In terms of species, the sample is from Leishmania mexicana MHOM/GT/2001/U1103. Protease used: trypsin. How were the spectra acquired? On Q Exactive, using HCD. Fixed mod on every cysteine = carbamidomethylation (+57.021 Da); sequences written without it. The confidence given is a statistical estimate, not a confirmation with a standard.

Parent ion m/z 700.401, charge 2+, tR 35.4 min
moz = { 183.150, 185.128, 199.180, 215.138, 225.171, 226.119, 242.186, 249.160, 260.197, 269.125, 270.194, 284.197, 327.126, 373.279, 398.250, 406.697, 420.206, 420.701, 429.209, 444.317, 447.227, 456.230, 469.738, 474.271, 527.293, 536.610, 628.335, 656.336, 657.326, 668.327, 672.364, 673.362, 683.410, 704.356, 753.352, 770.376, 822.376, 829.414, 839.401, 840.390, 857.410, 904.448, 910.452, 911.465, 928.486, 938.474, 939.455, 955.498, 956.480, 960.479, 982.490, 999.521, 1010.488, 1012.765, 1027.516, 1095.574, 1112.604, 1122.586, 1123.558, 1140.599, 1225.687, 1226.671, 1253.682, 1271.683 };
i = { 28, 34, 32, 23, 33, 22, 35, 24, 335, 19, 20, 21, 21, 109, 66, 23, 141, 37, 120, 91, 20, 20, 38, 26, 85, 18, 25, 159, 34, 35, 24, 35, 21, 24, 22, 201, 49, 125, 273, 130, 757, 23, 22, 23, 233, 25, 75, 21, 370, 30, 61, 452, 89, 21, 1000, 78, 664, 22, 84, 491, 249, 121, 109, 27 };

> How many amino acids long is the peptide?
12 residues.

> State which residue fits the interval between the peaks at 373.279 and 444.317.
Difference 71.038, in line with alanine (A) (residue mass 71.037).

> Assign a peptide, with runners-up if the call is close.
RLQEENSVALLK (confidence 0.99)

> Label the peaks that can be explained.
260.197 = y2; 373.279 = y3; 444.317 = y4; 270.194 = b2; 398.250 = b3; 527.293 = b4; 656.336 = b5; 770.376 = b6; 857.410 = b7; 429.209 = b7 2+; 956.480 = b8; 1027.516 = b9; 1140.599 = b10; 1253.682 = b11; 242.186 = y2-H2O; 1225.687 = y11-H2O; 1226.671 = y11-NH3; 753.352 = b6-NH3; 839.401 = b7-H2O; 840.390 = b7-NH3; 420.206 = b7-H2O 2+; 938.474 = b8-H2O; 939.455 = b8-NH3; 469.738 = b8-H2O 2+; 1010.488 = b9-NH3; 1122.586 = b10-H2O; 829.414 = a7; 928.486 = a8; 999.521 = a9; 1112.604 = a10; 185.128 = AL internal; 284.197 = VAL internal

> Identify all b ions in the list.
b2, b3, b4, b5, b6, b7, b8, b9, b10 and b11.

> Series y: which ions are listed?
y2, y3 and y4.